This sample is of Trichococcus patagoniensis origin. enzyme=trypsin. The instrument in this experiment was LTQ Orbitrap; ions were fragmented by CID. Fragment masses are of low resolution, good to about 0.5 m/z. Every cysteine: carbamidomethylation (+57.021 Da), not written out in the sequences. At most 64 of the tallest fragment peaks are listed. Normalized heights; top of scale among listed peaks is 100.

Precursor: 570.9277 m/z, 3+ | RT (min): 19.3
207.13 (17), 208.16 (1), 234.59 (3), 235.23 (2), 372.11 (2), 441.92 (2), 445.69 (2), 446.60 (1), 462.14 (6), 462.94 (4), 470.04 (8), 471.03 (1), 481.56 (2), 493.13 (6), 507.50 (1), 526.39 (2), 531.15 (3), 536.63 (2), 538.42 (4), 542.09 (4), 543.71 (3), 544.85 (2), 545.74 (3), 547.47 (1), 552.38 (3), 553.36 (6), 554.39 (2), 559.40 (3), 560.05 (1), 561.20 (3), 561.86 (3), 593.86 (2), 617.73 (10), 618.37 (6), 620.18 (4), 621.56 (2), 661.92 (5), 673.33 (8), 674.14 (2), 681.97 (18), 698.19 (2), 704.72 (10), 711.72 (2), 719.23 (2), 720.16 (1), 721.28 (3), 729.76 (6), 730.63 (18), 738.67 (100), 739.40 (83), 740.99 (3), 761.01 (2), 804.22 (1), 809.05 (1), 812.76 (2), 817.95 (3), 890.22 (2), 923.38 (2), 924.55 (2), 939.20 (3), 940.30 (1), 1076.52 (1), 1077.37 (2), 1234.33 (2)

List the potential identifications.
SFNQSAWGEENGKEK
ID confidence: confident
Other possibilities: none

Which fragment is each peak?
* 207.13 = a2
* 493.13 = y13+++
* 542.09 = y14+++
* 617.73 = y11++
* 681.97 = y12++
* 730.63 = y13-NH3++
* 738.67 = y13++
* 1076.52 = y9

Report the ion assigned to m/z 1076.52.
m/z 1076.52 corresponds to y9, i.e. the last 9 residues (WGEENGKEK), charge 1+.